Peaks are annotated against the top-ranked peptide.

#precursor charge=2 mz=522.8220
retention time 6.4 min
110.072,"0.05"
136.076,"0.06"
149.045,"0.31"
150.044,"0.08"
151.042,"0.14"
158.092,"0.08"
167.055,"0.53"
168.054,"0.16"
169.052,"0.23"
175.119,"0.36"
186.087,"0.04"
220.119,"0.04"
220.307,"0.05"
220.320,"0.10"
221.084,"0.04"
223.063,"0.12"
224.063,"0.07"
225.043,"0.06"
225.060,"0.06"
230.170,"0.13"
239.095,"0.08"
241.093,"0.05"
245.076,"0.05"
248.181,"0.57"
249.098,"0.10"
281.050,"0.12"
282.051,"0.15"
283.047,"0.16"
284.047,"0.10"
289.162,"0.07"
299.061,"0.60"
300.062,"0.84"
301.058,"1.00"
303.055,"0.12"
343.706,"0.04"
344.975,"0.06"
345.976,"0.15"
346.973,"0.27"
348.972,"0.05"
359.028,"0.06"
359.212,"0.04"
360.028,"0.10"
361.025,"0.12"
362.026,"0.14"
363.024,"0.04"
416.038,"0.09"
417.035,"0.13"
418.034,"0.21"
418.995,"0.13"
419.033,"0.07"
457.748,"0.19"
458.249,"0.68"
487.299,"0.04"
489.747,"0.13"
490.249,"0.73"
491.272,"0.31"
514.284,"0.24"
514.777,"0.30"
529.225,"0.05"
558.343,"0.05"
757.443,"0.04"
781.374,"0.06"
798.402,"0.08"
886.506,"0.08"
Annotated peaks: y1+ (175.119), y4+ (487.299), b3+ (558.343), b4++ (343.706), b5+ (757.443), y1-NH3+ (158.092), whole tag (230.170)
Sequence: K(tmt)AEQALR 40% / (tmt)-KAEQALR 5%
Localization is not certain.
Neutral mass: 1043.629 Da

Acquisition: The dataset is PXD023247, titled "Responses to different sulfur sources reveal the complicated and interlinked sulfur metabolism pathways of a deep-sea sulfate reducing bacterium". The sample under study is from Oceanidesulfovibrio marinus. Recorded for this sample: run type: fraction series; strain: CS1; material: cells. The peptides result from digestion with trypsin. Mass spectrometer: Q Exactive Plus. Fragmentation method: HCD.